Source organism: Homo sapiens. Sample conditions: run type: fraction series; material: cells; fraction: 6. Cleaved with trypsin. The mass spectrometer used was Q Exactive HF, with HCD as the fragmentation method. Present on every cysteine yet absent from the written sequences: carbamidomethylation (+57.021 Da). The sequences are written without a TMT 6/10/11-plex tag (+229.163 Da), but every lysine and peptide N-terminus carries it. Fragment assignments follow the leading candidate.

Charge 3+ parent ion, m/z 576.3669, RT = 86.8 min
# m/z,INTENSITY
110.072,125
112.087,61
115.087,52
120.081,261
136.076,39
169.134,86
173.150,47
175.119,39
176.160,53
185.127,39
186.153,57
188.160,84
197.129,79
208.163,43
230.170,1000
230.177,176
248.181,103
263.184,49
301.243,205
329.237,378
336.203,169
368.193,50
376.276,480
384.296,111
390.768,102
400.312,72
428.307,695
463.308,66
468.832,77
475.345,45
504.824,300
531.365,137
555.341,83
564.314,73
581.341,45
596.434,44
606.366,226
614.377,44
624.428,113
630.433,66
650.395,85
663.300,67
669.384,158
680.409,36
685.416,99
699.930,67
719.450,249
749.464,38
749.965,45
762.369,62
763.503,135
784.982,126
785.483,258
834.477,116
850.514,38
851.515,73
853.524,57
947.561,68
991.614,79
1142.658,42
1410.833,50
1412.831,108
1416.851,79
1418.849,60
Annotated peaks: {"imm(R-NH3)": 112.087, "VP-CO internal": 169.134, "VP internal": 197.129, "intact tag": 230.170, "a(1)": 301.243, "b(1)": 329.237, "y(1)": 376.276, "b(5)(2+)": 390.768, "a(2)": 400.312, "b(2)": 428.307, "b(7)(2+)": 504.824, "PVRLD internal": 581.341, "a(4)": 596.434, "y(3)": 606.366, "b(4)": 624.428, "y(9)(2+)": 650.395, "y(10)(2+)": 699.930, "y(4)": 719.450, "b(5)-NH3": 763.503, "y(5)": 834.477, "y(6)": 947.561, "b(7)-NH3": 991.614}
Peptide: VVPVRLDLTEK - almost certain
Modified residues: only the fixed ones; Formula: C73[13C]8H141N17[15N]2O21; Theoretical neutral mass: 1726.0759 Da; Precursor error: +1.7 ppm; Share of listed intensity explained: 57%; Bonds covered: 8 of 10; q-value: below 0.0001; Protein: Gamma-glutamyl hydrolase (GGH, Q92820); Protein positions: 71-81; Precursor neutral mass: 1726.079 Da; Order taken from the database: P3-V4, T9-E10